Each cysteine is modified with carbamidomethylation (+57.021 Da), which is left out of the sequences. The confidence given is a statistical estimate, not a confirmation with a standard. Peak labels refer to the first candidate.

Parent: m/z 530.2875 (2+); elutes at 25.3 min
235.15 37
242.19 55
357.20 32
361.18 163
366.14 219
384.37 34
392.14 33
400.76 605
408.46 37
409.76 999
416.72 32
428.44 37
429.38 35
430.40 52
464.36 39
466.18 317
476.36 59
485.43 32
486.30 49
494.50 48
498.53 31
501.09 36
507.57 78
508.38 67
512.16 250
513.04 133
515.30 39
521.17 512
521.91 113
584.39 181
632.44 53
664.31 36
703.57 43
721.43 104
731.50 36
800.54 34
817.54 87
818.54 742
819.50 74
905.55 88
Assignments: 357.20 -> y3 +SDK(+8), 428.44 -> y4 +A, 584.39 -> y6 +GV, 721.43 -> y7 +H, 361.18 -> y7++, 818.54 -> y8 +P, 409.76 -> y8++, 466.18 -> y9++ +L, 242.19 -> b3 +GAL, 476.36 -> b5 +PH, 632.44 -> b7 +GV, 703.57 -> b8 +A, 905.55 -> b10 +SD, 800.54 -> y8-H2O, 400.76 -> y8-H2O++, 515.30 -> b6-H2O, 521.17 -> p-H2O++, 819.50 -> y8 isotope
Best hit: GALPHGVASDK(+8) (prob. 0.99)
Formula: C39[13C]6H74N12[15N]2O15
Precursor error: +0.4 ppm
Cleavages seen: 7 of 10
Protein match: Proline dipeptidase (NWMN_1434, A0A0H3KCW8)
Precursor neutral mass: 1058.560 Da

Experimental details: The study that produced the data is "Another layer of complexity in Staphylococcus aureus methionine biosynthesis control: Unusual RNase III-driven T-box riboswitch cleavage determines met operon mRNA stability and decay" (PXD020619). Derived from Staphylococcus aureus subsp. aureus str. Newman. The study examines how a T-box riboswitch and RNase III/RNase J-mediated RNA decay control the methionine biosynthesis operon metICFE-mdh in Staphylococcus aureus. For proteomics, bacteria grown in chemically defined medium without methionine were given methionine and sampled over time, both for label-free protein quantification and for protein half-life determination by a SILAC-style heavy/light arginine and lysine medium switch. Proteins were digested with trypsin. MS/MS fragmentation: CID. Low-resolution MS/MS; allow 0.5 m/z on fragment masses.